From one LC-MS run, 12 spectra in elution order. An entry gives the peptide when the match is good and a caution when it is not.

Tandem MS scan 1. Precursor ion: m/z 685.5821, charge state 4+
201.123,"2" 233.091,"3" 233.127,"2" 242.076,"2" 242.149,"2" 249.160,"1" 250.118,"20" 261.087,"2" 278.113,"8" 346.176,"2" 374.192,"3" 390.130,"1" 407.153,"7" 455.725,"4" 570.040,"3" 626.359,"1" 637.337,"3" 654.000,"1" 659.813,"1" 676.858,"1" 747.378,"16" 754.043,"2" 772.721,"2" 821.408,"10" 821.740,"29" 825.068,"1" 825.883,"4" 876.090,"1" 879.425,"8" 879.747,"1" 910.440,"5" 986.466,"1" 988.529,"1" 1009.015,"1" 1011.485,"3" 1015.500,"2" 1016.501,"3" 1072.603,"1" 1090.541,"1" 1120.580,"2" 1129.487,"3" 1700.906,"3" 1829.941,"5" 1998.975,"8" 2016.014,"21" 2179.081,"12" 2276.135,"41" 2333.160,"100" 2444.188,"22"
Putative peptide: NYEGPYGEETQVYSRPSRPGSIPR (confidence 0.90)
Mass error: -2.0 ppm; Matched intensity: 69%; Cleavages seen: 8 of 23; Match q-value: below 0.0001
Peaks accounted for:
2333.160 → y21
2276.135 → y20
2444.188 → y22-18
2016.014 → y18
250.118 → a2
2179.081 → y19
821.408 → y22^3+
1998.975 → y18-17
278.113 → b2
407.153 → b3
1829.941 → y16
1700.906 → y15
261.087 → b2-17
201.123 → SI internal
626.359 → y6
390.130 → b3-17

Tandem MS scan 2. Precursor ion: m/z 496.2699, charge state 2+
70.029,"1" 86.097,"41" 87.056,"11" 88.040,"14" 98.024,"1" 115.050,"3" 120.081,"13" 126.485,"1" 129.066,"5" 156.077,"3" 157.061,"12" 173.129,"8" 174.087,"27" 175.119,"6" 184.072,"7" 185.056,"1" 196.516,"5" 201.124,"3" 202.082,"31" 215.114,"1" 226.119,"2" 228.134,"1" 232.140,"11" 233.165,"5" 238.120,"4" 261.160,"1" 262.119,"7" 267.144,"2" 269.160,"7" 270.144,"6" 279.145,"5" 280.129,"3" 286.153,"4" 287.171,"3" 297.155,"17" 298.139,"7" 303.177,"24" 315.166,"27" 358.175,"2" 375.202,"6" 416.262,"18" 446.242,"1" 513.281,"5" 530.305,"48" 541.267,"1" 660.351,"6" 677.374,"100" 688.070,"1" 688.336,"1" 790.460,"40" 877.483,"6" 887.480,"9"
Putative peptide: NSLFNLAGR (confidence 0.99)
Mass error: +0.6 ppm; Matched intensity: 85%; Cleavages seen: 8 of 8; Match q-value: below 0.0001
Peaks accounted for:
677.374 → y6
530.305 → y5
86.097 → immonium L/I
790.460 → y7
202.082 → b2
315.166 → b3
174.087 → a2
303.177 → y3
416.262 → y4
297.155 → b3-18
120.081 → immonium F
232.140 → y2
87.056 → a1
173.129 → SL-28 internal
262.119 → FN internal
184.072 → b2-18
298.139 → b3-17
175.119 → y1
375.202 → LFN internal
877.483 → y8
660.351 → y6-17
513.281 → y5-17
233.165 → LF-28 internal
129.066 → AG internal
286.153 → y3-17
201.124 → SL internal
287.171 → a3
215.114 → y2-17
228.134 → NL internal
185.056 → b2-17
261.160 → LF internal
446.242 → FNLA internal

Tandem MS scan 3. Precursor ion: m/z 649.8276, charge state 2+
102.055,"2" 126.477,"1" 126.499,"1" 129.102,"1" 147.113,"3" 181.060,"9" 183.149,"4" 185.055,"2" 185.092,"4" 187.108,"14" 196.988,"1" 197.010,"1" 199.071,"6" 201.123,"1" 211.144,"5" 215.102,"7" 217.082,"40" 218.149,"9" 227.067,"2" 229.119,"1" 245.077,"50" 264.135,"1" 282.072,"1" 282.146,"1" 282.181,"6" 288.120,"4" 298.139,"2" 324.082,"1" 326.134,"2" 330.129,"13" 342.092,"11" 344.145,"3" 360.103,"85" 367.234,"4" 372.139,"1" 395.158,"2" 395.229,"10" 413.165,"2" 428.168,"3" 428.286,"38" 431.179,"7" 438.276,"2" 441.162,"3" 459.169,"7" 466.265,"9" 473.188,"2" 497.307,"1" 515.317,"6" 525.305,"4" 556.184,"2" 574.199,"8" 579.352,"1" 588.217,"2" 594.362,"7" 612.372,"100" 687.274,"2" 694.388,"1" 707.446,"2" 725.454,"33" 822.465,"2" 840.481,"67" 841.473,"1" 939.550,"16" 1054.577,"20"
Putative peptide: DEDVDLPSPIAK (confidence 0.99)
Mass error: +0.4 ppm; Matched intensity: 92%; Cleavages seen: 9 of 11; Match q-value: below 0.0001
Peaks accounted for:
612.372 → y6
360.103 → b3
840.481 → y8
245.077 → b2
217.082 → a2
428.286 → y4
725.454 → y7
1054.577 → y10
939.550 → y9
187.108 → DV-28 internal
330.129 → DVD internal
342.092 → b3-18
395.229 → LPSP internal
218.149 → y2
466.265 → PSPIA internal
574.199 → b5
431.179 → a4
594.362 → y6-18
215.102 → DV internal
459.169 → b4
515.317 → y5
282.181 → PIA internal
211.144 → LP internal
185.092 → PS internal
183.149 → LP-28 internal
147.113 → y1
441.162 → b4-18
344.145 → EDV internal
822.465 → y8-18
707.446 → y7-18
556.184 → b5-18
227.067 → b2-18
102.055 → immonium E
326.134 → EDV-18 internal
229.119 → DL internal
129.102 → y1-18
264.135 → PSP-18 internal
282.146 → PSP internal
201.123 → y2-17
497.307 → y5-18

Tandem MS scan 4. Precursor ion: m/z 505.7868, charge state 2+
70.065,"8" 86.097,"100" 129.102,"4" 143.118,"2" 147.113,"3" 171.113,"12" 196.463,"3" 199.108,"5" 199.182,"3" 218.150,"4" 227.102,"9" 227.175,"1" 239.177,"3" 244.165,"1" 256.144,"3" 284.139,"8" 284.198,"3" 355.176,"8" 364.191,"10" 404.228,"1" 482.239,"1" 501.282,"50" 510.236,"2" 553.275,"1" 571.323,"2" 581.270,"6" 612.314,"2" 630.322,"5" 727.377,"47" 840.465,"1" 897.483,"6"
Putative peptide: LGLPEPWAK (confidence 0.99)
Mass error: -0.6 ppm; Matched intensity: 95%; Cleavages seen: 8 of 8; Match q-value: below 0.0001
Peaks accounted for:
86.097 → immonium L/I
501.282 → y4
727.377 → y6
171.113 → b2
364.191 → y6^2+
227.102 → PE internal
70.065 → immonium P
355.176 → PWA internal
284.139 → PW internal
581.270 → PEPWA internal
897.483 → y8
199.108 → PE-28 internal
630.322 → y5
218.150 → y2
129.102 → y1-18
256.144 → PW-28 internal
284.198 → b3
147.113 → y1
143.118 → a2
612.314 → y5-18
510.236 → PEPW internal
404.228 → y3
840.465 → y7

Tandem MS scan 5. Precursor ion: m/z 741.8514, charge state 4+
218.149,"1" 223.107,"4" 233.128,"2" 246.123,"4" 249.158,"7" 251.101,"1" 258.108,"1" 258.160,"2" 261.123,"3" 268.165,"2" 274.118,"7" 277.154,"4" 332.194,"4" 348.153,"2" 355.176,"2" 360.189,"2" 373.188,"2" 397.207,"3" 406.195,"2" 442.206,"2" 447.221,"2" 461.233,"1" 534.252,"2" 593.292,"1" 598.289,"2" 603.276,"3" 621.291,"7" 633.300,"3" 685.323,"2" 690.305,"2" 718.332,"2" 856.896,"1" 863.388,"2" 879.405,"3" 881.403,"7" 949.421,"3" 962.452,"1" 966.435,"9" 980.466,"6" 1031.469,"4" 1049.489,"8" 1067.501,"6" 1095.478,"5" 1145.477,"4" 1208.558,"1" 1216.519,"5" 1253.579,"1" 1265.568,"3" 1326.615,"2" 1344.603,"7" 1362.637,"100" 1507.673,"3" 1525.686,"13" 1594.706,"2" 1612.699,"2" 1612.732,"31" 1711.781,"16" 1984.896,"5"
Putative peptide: YLEQSPYVSWVSYPGLESHGSHENAK (confidence 0.99)
Mass error: +1.3 ppm; Matched intensity: 93%; Cleavages seen: 22 of 25; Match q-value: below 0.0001
Peaks accounted for:
1362.637 → y13
1612.732 → y15
1711.781 → y16
1525.686 → y14
966.435 → y9
1049.489 → b9-18
274.118 → SW internal
881.403 → b7
621.291 → b5
249.158 → a2
1344.603 → y24^2+
980.466 → b8
1067.501 → b9
1095.478 → y10
1984.896 → y18
277.154 → b2
223.107 → SY-28 internal
246.123 → SW-28 internal
332.194 → y3
1265.568 → y12
633.300 → y12^2+
603.276 → b5-18
879.405 → y8
397.207 → PGLE internal
949.421 → y9-17
1507.673 → y14-18
261.123 → PY internal
373.188 → VSW internal
1594.706 → y15-18
534.252 → b4
863.388 → b7-18
685.323 → y6
348.153 → SPY internal
718.332 → b6
447.221 → SPYV internal
268.165 → PGL internal
233.128 → PY-28 internal
355.176 → VSW-18 internal
598.289 → y5
406.195 → b3
360.189 → PYV internal
461.233 → y4
251.101 → SY internal
1208.558 → y11
962.452 → b8-18
258.108 → EQ internal
218.149 → y2
1253.579 → b10
593.292 → a5

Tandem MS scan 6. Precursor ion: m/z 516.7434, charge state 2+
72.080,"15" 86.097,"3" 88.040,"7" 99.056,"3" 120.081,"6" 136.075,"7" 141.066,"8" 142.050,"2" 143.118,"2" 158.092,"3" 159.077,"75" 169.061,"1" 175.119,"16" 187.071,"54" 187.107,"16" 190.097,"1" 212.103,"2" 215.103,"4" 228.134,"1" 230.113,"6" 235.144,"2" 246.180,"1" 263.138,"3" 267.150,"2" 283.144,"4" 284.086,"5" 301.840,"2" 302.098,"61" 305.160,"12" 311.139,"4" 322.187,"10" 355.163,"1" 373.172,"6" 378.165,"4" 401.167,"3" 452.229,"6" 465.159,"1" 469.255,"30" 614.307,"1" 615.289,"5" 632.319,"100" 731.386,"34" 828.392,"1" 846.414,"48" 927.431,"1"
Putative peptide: DADVYFFR (confidence 0.99)
Mass error: +1.0 ppm; Matched intensity: 94%; Cleavages seen: 6 of 7; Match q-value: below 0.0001
Peaks accounted for:
632.319 → y4
159.077 → a2
302.098 → b3
187.071 → b2
846.414 → y6
731.386 → y5
469.255 → y3
175.119 → y1
187.107 → DV-28 internal
72.080 → immonium V
305.160 → y2-17
322.187 → y2
88.040 → a1
136.075 → immonium Y
373.172 → a4
120.081 → immonium F
452.229 → y3-17
284.086 → b3-18
615.289 → y4-17
215.103 → DV internal
311.139 → YF internal
283.144 → YF-28 internal
378.165 → DVY internal
263.138 → VY internal
401.167 → b4
158.092 → y1-17
235.144 → VY-28 internal
614.307 → y4-18
169.061 → b2-18

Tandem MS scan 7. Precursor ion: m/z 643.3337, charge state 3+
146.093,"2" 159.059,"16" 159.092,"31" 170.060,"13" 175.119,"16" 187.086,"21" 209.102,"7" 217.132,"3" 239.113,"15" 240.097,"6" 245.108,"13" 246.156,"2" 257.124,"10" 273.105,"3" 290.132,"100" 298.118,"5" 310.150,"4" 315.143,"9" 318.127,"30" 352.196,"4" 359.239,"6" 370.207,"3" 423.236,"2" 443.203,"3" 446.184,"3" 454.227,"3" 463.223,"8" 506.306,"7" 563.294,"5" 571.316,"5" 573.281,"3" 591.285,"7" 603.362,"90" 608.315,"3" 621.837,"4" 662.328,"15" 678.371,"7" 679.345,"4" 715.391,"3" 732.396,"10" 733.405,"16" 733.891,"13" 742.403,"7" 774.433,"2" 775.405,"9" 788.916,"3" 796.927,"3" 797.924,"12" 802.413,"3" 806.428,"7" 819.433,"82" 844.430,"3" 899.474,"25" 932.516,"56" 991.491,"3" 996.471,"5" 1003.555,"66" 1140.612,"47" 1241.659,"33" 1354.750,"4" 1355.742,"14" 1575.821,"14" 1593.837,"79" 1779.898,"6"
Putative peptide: MWQQLTHAISEPFLAR (confidence 0.99)
Mass error: +0.9 ppm; Matched intensity: 73%; Cleavages seen: 14 of 15; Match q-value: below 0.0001
Peaks accounted for:
290.132 → a2
603.362 → y5
819.433 → y7
1593.837 → y14-17
1003.555 → y9
932.516 → y8
1140.612 → y10
1241.659 → y11
159.092 → immonium W
318.127 → b2
175.119 → y1
239.113 → TH internal
257.124 → QQ internal
732.396 → y6
315.143 → WQ internal
463.223 → b7^2+
506.306 → y4
209.102 → HA internal
359.239 → y3
1779.898 → y15-17
996.471 → b8
310.150 → THA internal
352.196 → LTH internal
1354.750 → y12
796.927 → y14-18^2+
446.184 → b3
370.207 → QQL internal
443.203 → WQQ internal
802.413 → y7-17
246.156 → y2
423.236 → LTHA internal

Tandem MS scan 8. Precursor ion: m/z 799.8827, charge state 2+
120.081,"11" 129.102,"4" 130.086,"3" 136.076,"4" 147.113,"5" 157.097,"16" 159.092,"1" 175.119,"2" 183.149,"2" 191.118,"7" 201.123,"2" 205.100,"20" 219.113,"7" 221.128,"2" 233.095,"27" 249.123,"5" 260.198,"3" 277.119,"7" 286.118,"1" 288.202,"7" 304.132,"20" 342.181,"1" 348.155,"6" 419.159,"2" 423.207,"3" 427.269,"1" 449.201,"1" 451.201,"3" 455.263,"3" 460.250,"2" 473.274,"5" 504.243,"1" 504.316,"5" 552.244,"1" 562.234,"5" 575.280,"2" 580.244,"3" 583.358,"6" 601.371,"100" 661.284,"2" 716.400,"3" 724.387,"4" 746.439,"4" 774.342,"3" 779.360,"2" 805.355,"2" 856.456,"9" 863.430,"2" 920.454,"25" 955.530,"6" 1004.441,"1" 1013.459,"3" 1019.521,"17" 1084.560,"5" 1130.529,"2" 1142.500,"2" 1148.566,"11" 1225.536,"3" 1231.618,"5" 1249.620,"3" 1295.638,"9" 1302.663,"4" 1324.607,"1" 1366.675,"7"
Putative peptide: TMAFEVGM[+15.9949]DPPFLK (confidence 0.99)
Mass error: -0.7 ppm; Matched intensity: 81%; Cleavages seen: 11 of 13; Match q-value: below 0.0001
Peaks accounted for:
601.371 → y5
233.095 → b2
920.454 → y8
304.132 → b3
205.100 → a2
1019.521 → y9
157.097 → VG internal
1148.566 → y10
120.081 → immonium F
856.456 → y8-64
1295.638 → y11
219.113 → AF internal
1366.675 → y12
277.119 → FE internal
191.118 → AF-28 internal
955.530 → y9-64
348.155 → AFE internal
147.113 → y1
249.123 → FE-28 internal
1084.560 → y10-64
562.234 → b5-18
504.316 → y4
129.102 → y1-18
451.201 → b4
455.263 → PPFL internal
260.198 → y2
423.207 → a4
716.400 → y6
130.086 → y1-17
580.244 → b5
863.430 → y7
419.159 → VGM[+15.9949]D internal
286.118 → b3-18
342.181 → PPF internal

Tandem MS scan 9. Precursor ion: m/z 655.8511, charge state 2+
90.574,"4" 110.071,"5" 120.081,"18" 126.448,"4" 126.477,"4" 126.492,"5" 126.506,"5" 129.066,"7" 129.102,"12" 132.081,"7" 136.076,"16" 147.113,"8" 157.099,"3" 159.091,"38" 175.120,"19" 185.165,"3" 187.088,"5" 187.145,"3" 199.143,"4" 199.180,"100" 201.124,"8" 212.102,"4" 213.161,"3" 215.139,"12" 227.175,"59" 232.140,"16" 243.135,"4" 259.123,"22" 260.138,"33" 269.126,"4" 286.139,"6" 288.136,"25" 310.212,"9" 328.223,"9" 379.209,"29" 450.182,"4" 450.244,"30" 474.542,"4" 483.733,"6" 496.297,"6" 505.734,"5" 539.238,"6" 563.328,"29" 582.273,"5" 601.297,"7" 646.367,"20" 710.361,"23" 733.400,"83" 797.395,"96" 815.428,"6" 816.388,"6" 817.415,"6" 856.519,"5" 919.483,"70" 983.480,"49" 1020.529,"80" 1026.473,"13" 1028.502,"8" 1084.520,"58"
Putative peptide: LLTWSM[+15.9949]LAFGR (confidence 0.99)
Mass error: +1.8 ppm; Matched intensity: 81%; Cleavages seen: 9 of 10; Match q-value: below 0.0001
Peaks accounted for:
199.180 → a2
797.395 → y7
733.400 → y7-64
1020.529 → y9-64
919.483 → y8-64
227.175 → b2
1084.520 → y9
983.480 → y8
159.091 → immonium W
260.138 → TW-28 internal
450.244 → y4
379.209 → y3
563.328 → y5
288.136 → TW internal
710.361 → y6
646.367 → y6-64
175.120 → y1
120.081 → immonium F
232.140 → y2
215.139 → LT internal
328.223 → b3
310.212 → b3-18
496.297 → b4-18
483.733 → y8-17^2+
187.145 → LT-28 internal

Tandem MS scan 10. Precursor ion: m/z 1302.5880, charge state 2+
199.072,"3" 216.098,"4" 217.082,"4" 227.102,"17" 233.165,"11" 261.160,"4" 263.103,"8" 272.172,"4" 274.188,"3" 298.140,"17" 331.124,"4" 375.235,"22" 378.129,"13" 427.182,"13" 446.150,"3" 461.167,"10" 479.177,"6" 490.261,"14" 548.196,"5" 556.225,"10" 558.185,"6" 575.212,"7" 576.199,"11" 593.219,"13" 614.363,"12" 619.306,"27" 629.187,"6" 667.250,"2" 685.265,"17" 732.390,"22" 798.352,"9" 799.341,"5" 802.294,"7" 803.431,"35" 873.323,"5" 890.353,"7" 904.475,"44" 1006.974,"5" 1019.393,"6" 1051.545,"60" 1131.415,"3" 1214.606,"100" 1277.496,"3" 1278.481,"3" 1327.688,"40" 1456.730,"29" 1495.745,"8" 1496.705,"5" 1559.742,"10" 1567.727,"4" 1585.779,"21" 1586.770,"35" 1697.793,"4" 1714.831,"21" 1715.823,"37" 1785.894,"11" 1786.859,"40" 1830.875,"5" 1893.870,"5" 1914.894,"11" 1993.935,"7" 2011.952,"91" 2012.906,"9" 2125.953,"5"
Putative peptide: FDDTNPEAEEEIYFTAIEDTVR (confidence 0.99)
Mass error: +2.4 ppm; Matched intensity: 82%; Cleavages seen: 18 of 21; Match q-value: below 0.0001
Peaks accounted for:
1214.606 → y10
2011.952 → y17
1051.545 → y9
904.475 → y8
1327.688 → y11
1715.823 → y14 M+1
1586.770 → y13 M+1
803.431 → y7
1456.730 → y12
619.306 → y5
732.390 → y6
375.235 → y3
1585.779 → y13
1714.831 → y14
298.140 → PEA internal
685.265 → PEAEEE internal
227.102 → PE internal
490.261 → y4
378.129 → b3
427.182 → PEAE internal
593.219 → b5
576.199 → b5-17
1914.894 → y16
461.167 → b4-18
556.225 → PEAEE internal
263.103 → b2
802.294 → b7-17
890.353 → b8
575.212 → b5-18
1993.935 → y17-18
479.177 → b4
1019.393 → b9
873.323 → b8-17
331.124 → DTN internal
1697.793 → y14-17
216.098 → TN internal
217.082 → DT internal
274.188 → y2
446.150 → DDTN internal
199.072 → DT-18 internal
1131.415 → b10-17
Looks chimeric with: FIWDTEESSLSMIELAC[+57.0215]PHTPESGM[+15.9949]EALDQITPR/3 at m/z 1302.93, with b2 261.160, y2 272.172, y5 614.363, y14 1559.742, b17 2012.906, y19 2125.953

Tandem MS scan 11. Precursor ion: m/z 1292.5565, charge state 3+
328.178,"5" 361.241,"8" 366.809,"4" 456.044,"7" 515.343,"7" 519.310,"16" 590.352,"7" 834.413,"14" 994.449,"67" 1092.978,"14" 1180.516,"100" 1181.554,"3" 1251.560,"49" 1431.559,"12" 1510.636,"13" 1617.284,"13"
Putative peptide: DVLQEEDNMEDFLNPVTETM[+15.9949]EEAWC[+57.0215]DEASATLK (confidence 0.30); DVLQEEDNM[+15.9949]EDFLNPVTETMEEAWC[+57.0215]DEASATLK (confidence 0.30)
Same sequence; the site is what is uncertain.
Peaks accounted for (first sequence):
1180.516 → y10
994.449 → y9
1251.560 → y11
519.310 → y5
834.413 → y8
361.241 → y3
590.352 → y6
328.178 → b3

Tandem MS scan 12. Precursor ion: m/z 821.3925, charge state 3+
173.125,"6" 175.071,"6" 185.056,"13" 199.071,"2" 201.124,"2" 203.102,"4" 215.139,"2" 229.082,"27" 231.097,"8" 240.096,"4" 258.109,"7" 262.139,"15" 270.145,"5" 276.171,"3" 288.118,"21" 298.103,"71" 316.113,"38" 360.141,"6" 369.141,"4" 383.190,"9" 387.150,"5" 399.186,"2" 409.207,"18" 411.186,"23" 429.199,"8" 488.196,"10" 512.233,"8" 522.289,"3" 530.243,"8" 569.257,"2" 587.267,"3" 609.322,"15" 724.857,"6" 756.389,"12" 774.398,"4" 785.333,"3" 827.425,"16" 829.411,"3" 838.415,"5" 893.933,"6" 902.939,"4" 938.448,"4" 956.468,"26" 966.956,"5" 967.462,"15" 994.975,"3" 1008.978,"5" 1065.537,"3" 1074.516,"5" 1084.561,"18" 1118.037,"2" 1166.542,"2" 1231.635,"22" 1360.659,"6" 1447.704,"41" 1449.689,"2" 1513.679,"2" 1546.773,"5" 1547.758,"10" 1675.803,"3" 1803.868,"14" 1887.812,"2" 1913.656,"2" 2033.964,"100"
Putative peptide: [+42.0106]-ADSLTEEQVSEFKEAFSLFDK (confidence 0.99)
Mass error: +0.8 ppm; Matched intensity: 82%; Cleavages seen: 16 of 20; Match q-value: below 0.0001
Peaks accounted for:
2033.964 → y17
298.103 → b3-18
1447.704 → y12
316.113 → b3
229.082 → b2
956.468 → y8
411.186 → b4-18
1231.635 → y10
288.118 → a3
1084.561 → y9
409.207 → y3
827.425 → y7
262.139 → y2
609.322 → y5
1803.868 → y15
756.389 → y6
488.196 → TEEQ internal
231.097 → TE internal
530.243 → b5
512.233 → b5-18
429.199 → b4
258.109 → EQ internal
893.933 → y15-17^2+
360.141 → TEE internal
387.150 → EEQ internal
1008.978 → y17-17^2+
1546.773 → y13
966.956 → y16^2+
369.141 → EEQ-18 internal
240.096 → EQ-18 internal
203.102 → TE-28 internal
829.411 → y14-17^2+
276.171 → FK internal
522.289 → y4
215.139 → LT internal
1166.542 → y20-17^2+
201.124 → SL internal

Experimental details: The material is from Sordaria macrospora. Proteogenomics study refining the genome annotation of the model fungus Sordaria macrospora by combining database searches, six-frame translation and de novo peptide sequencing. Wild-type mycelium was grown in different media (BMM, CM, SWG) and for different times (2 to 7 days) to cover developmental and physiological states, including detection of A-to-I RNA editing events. Protease for the digest: trypsin.